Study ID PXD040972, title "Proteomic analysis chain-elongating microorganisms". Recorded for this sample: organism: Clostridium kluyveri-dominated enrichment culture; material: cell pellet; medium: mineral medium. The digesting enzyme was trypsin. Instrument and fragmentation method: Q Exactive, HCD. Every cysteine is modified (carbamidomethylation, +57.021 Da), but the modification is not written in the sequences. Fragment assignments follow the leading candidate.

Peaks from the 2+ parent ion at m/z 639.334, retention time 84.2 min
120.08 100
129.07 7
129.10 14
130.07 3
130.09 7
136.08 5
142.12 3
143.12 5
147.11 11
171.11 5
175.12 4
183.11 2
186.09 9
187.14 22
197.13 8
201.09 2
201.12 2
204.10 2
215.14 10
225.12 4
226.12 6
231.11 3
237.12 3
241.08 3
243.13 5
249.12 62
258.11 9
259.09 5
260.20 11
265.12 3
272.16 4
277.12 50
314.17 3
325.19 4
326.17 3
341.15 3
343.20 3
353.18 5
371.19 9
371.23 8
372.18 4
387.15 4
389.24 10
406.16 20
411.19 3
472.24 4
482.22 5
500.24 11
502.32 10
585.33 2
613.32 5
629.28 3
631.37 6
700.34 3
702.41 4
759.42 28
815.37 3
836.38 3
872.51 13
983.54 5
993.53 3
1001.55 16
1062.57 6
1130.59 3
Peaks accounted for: 147.11 y1, 260.20 y2, 389.24 y3, 502.32 y4, 631.37 y5, 702.41 y6, 759.42 y7, 872.51 y8, 1001.55 y9, 1130.59 y10, 277.12 b2, 406.16 b3, 129.10 y1-18, 130.09 y1-17, 371.23 y3-18, 983.54 y9-18, 249.12 a2, 129.07 internal-GA, 143.12 internal-IG-28, 171.11 internal-IG, 201.09 internal-AE, 215.14 internal-EI-28, 225.12 internal-EI-18, 241.08 internal-EE-18, 243.13 internal-EI, 258.11 internal-GAE, 259.09 internal-EE, 314.17 internal-AEI, 371.19 internal-EIGA, 372.18 internal-EEI, 120.08 imm. F
Peptide: FEEIGAEIELK [almost certain, 99%]
Modified residues: none
Formula: C58H92N12O20
Theoretical neutral mass: 1276.6551 Da
Matched intensity: 75%
Cleavages seen: 10 of 10
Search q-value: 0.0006
Neutral mass: 1276.653 Da